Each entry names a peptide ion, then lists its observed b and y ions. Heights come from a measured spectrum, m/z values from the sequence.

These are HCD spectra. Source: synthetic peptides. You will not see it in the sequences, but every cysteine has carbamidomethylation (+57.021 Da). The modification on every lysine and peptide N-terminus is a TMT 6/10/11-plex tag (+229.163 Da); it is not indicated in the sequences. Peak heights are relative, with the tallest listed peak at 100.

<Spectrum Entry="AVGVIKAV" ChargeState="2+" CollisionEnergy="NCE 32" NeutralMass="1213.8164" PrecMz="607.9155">
<MZ>301.21 400.28 457.30 513.86 546.38 549.38 556.37 659.47 669.45 758.53 815.56 914.62</MZ>
<I>78.0 67.0 22.0 90.0 34.0 100.0 47.0 40.0 35.0 9.0 68.0 41.0</I>
<annotation>"b1" "b2" "b3" "b6²⁺" "y3" "b7²⁺" "b4" "y4" "b5" "y5" "y6" "y7"</annotation>
</Spectrum>

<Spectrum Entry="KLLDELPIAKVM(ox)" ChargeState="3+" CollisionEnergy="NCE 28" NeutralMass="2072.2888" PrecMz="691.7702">
<MZ>166.05 265.12 294.22 347.21 350.76 407.30 452.28 464.82 508.82 529.34 585.88 622.38 634.40 690.95 693.42 726.47 806.50 903.55 905.09 928.62 1016.64 1057.67 1145.68 1170.75</MZ>
<I>3.0 2.0 1.0 1.0 3.0 6.0 32.0 37.0 4.0 29.0 100.0 5.0 9.0 16.0 10.0 7.0 4.0 32.0 2.0 1.0 3.0 2.0 5.0 11.0</I>
<annotation>"y1" "y2" "b1²⁺" "y4²⁺" "b2²⁺" "b3²⁺" "y6²⁺" "b4²⁺" "y7²⁺" "b5²⁺" "b6²⁺" "y3" "b7²⁺" "b8²⁺" "y4" "b9²⁺" "y5" "y6" "b10²⁺" "b4" "y7" "b5" "y8" "b6"</annotation>
</Spectrum>

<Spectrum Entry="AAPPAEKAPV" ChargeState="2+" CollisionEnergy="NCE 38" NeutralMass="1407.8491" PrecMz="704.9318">
<MZ>215.14 286.18 301.21 372.24 469.30 470.79 519.31 554.83 562.35 597.87 637.39 643.43 646.39 766.43 772.48 843.51 940.57 1037.62 1108.66</MZ>
<I>10.0 1.0 58.0 100.0 7.0 7.0 33.0 2.0 41.0 52.0 3.0 11.0 2.0 10.0 7.0 2.0 19.0 66.0 12.0</I>
<annotation>"y2" "y3" "b1" "b2" "b3" "y7²⁺" "y8²⁺" "y9²⁺" "b7²⁺" "b8²⁺" "b5" "y4" "b9²⁺" "b6" "y5" "y6" "y7" "y8" "y9"</annotation>
</Spectrum>

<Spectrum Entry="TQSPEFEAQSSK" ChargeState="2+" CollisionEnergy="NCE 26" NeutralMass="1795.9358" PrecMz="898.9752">
<MZ>331.22 376.28 459.28 463.31 546.31 550.34 678.40 749.44 772.40 878.48 919.47 1025.55 1048.51 1119.55 1247.61 1251.64 1334.64 1338.67 1421.67 1466.73</MZ>
<I>33.0 29.0 48.0 20.0 100.0 35.0 21.0 48.0 27.0 18.0 15.0 27.0 40.0 15.0 20.0 78.0 12.0 32.0 10.0 21.0</I>
<annotation>"b1" "y1" "b2" "y2" "b3" "y3" "y4" "y5" "b5" "y6" "b6" "y7" "b7" "b8" "b9" "y9" "b10" "y10" "b11" "y11"</annotation>
</Spectrum>

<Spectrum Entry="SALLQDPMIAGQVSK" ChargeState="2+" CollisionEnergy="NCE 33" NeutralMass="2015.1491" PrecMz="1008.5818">
<MZ>317.20 376.28 388.24 463.31 501.32 562.38 614.41 690.43 742.47 747.46 818.49 857.49 931.58 1085.59 1159.67 1198.67 1269.71 1274.70 1402.76 1515.84</MZ>
<I>14.0 29.0 29.0 30.0 46.0 13.0 36.0 5.0 23.0 21.0 24.0 100.0 8.0 9.0 70.0 9.0 4.0 12.0 7.0 4.0</I>
<annotation>"b1" "y1" "b2" "y2" "b3" "y3" "b4" "y4" "b5" "y5" "y6" "b6" "y7" "b8" "y9" "b9" "b10" "y10" "y11" "y12"</annotation>
</Spectrum>

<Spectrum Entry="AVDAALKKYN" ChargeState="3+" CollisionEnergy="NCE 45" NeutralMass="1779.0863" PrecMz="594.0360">
<MZ>133.06 296.12 301.21 400.28 515.30 562.37 564.36 586.34 597.88 633.40 653.38 657.38 690.92 740.45 770.46 1010.64</MZ>
<I>1.0 2.0 73.0 29.0 100.0 2.0 14.0 45.0 2.0 13.0 19.0 55.0 3.0 4.0 25.0 4.0</I>
<annotation>"y1" "y2" "b1" "b2" "b3" "y5²⁺" "b7²⁺" "b4" "y6²⁺" "y7²⁺" "y3" "b5" "y8²⁺" "y9²⁺" "b6" "y4"</annotation>
</Spectrum>